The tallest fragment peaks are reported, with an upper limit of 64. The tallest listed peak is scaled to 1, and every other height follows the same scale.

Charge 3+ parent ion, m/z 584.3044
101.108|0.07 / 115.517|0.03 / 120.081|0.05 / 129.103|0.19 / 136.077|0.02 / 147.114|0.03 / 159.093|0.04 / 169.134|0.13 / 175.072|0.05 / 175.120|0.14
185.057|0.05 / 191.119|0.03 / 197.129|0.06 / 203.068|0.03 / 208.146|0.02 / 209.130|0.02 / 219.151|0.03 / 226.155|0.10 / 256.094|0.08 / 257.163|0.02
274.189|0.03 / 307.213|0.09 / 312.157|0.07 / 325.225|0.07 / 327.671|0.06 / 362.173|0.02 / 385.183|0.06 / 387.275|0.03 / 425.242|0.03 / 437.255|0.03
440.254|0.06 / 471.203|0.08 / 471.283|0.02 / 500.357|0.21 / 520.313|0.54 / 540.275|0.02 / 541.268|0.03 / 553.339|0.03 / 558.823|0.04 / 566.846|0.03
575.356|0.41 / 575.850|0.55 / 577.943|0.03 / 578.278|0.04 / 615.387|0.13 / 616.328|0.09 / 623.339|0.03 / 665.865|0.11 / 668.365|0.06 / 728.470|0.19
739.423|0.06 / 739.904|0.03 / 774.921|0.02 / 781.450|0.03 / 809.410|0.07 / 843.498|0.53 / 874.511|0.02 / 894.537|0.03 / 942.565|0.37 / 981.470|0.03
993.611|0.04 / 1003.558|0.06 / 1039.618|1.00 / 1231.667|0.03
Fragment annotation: 147.11 is y1 | 874.51 is y9 | 1003.56 is y10 | 558.82 is y11²⁺ | 1231.67 is y12 | 616.33 is y12²⁺ | 665.87 is y13²⁺ | 774.92 is y15²⁺ | 203.07 is b2 | 129.10 is y1-H2O | 185.06 is b2-H2O | 256.09 is b3-H2O | 175.07 is a2 | 101.11 is imm. K | 120.08 is imm. F
Shortlist:
- DSAFVDIEDGKGGTIVK | fairly confident, 90%
Mods: none | Calculated mass: 1749.8785 Da | Mass error: +7.3 ppm | Matched intensity: 14% | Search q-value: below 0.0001 | Protein match: DNA-directed RNA polymerase subunit beta (rpoB, Q727C7) | Protein positions: 248-264 | Organism: Nitratidesulfovibrio vulgaris | Neutral mass: 1749.891 Da | Residues whose order the peaks leave open: D1-S2, A3-F4, D9-V16
Probably mixed in: KPVDIDILVR (2+, m/z 584.36): 175.12 is y1 | 226.16 is b2 | 274.19 is y2 | 325.23 is b3 | 387.28 is y3 | 440.25 is b4 | 500.36 is y4 | 553.34 is b5 | 615.39 is y5 | 668.37 is b6 | 728.47 is y6 | 781.45 is b7 | 843.50 is y7 | 894.54 is b8 | 942.57 is y8 | 993.61 is b9 | 1039.62 is y9

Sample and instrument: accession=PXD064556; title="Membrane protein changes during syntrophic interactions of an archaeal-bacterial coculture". The study's record names Nitratidesulfovibrio vulgaris str. Hildenborough and Methanococcus maripaludis S2. Recorded for this sample: material: whole cells; medium: CCMA medium, anaerobic, 37 °C; time: stationary phase. Protease for the digest: trypsin. Instrument: Orbitrap Exploris 480 (fragmentation by HCD).